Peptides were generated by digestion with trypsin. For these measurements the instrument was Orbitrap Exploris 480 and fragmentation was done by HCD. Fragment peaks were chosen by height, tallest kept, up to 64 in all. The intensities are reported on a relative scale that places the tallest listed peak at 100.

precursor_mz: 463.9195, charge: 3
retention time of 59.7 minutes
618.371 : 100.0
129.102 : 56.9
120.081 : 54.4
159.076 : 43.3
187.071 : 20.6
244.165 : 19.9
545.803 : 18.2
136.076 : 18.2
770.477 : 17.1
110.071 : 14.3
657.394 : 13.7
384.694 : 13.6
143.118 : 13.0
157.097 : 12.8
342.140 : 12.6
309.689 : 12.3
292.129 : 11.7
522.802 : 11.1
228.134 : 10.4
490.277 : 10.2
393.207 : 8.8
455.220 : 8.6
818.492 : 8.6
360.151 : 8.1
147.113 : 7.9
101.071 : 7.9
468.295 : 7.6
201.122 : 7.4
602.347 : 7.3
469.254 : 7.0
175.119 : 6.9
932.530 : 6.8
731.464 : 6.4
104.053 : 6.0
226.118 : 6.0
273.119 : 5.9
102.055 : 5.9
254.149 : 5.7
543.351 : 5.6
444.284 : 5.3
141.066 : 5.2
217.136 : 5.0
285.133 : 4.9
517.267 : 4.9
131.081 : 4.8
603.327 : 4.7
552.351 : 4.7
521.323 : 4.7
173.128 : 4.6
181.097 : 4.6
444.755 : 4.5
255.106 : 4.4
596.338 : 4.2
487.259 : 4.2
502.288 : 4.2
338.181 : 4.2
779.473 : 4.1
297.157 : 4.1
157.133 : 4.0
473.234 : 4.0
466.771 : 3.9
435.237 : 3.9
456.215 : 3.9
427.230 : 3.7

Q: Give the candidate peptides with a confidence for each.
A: DAISANSIPAFRK (confidence 99%)

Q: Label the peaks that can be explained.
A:
y(5)	618.371
y(1)-H2O	129.102
immonium F	120.081
a(2)	159.076
b(2)	187.071
y(10)++	545.803
y(5)++	309.689
y(7)	818.492
internal-SANS	360.151
y(1)	147.113
internal-IS	201.122
y(11)++	602.347
y(8)	932.530
y(6)	731.464
internal-SAN	273.119
y(3)-NH3++	217.136
y(4)	521.323
internal-IS-CO	173.128
y(9)++	502.288
y(8)++	466.771